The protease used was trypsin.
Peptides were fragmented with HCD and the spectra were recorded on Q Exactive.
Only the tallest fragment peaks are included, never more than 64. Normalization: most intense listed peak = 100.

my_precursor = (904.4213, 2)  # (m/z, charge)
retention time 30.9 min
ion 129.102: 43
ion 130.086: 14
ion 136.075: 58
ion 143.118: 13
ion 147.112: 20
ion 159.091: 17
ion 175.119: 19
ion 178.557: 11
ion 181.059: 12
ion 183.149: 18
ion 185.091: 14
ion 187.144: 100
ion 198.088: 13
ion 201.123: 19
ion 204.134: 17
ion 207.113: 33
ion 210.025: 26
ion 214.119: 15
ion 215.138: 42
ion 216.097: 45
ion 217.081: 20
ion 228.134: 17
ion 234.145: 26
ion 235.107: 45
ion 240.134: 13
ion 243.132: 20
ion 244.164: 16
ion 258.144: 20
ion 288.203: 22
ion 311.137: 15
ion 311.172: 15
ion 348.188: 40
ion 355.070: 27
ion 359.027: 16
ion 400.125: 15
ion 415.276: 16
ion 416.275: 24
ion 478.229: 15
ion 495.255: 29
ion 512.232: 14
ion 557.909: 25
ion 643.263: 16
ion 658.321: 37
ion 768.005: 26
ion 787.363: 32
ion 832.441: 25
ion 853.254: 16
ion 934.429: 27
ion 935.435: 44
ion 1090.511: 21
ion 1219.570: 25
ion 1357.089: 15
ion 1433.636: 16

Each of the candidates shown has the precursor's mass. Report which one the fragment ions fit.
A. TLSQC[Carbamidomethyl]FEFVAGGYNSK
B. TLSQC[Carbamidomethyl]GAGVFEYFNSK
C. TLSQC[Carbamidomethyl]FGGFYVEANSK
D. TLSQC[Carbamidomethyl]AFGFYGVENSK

(B)
In terms of matched b and y ions, the counts are 4 for A, 9 for B, 4 for C and 4 for D.

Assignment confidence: almost certain, 99%
Peaks accounted for: 129.10 y1-H2O, 130.09 y1-NH3, 136.08 imm Y, 147.11 y1, 187.14 a2, 215.14 b2, 228.13 int(AGV), 234.15 y2, 348.19 y3, 478.23 y4-NH3, 495.26 y4, 658.32 y5, 787.36 y6, 934.43 y7, 1090.51 y9